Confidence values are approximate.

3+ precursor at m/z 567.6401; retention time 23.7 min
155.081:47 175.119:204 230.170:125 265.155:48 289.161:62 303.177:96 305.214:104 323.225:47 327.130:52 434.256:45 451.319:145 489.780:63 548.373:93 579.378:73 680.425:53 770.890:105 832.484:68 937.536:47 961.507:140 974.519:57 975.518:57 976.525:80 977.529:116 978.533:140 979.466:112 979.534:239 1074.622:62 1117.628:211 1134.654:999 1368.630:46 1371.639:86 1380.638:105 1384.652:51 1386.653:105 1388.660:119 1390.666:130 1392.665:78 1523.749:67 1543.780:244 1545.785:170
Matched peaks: 175.119 y(1) +R; 289.161 y(2) +N; 434.256 b(1) +[TMTpro]-E; 832.484 y(4)-H2O; 305.214 intact tag
Suggested sequence: [TMTpro]-ESSENK[TMTpro]ENR
Probability correct: 0.90
Formula: C57[13C]14H119N17[15N]4O26; Backbone bonds with an ion: 3 of 8; From protein: Ubiquitin-associated protein 2 (Ubap2, Q91VX2); Location: 112-120; Measured neutral mass: 1699.898 Da

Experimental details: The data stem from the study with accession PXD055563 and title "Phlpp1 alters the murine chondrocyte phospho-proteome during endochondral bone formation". Sampled organism(s): Mus musculus. Conditions of this sample: material: chondrocytes; extract: total protein (unenriched); fraction: 05. Digestion: trypsin. Note that the instrument was Orbitrap Fusion Lumos.